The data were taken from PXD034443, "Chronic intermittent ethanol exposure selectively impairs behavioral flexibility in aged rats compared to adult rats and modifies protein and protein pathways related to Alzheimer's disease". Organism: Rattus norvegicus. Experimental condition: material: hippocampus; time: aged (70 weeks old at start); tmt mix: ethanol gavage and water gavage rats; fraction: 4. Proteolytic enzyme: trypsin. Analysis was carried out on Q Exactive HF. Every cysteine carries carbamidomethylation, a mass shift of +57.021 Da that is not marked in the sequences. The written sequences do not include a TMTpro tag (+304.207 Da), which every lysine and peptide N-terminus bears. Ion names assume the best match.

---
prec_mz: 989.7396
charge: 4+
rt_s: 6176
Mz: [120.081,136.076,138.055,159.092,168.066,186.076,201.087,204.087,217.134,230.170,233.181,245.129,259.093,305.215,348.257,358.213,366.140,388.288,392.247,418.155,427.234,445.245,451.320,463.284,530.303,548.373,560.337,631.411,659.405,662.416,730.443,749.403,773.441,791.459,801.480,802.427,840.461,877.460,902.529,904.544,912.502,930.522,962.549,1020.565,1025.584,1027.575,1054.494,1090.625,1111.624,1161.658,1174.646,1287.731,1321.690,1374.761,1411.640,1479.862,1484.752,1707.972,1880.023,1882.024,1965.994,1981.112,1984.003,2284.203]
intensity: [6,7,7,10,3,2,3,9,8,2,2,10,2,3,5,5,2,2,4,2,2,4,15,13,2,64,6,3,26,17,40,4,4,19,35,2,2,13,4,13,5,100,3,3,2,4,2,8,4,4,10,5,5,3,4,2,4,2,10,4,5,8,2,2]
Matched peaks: 120.081 (Imm-F), 136.076 (Imm-Y), 159.092 (Imm-W), 201.087 (int AE), 217.134 (int PF-CO), 245.129 (int PF), 259.093 (int EE), 305.215 (tag ion), 358.213 (int PFL), 392.247 (b1), 418.155 (int CAW), 445.245 (int PFLS), 451.320 (y1), 463.284 (b2), 548.373 (y2), 560.337 (b3), 631.411 (a4), 659.405 (b4), 662.416 (y3), 730.443 (b5), 773.441 (y4-H2O), 791.459 (y4), 801.480 (b6), 902.529 (a7), 904.544 (y5), 930.522 (b7), 1027.575 (b8), 1090.625 (y6), 1161.658 (y7), 1174.646 (b9), 1287.731 (b10), 1321.690 (y8), 1374.761 (b11), 1484.752 (y9), 1965.994 (b17-H2O), 1984.003 (b17)
Top hit: SAPVAAEPFLSGTSSNYVEEMYCAWLENPK - 0.99
Monoisotopic mass: 3954.9305 Da
Intensity explained: 81%
Bond coverage: 21 of 29
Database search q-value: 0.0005
Protein's organism: Rattus norvegicus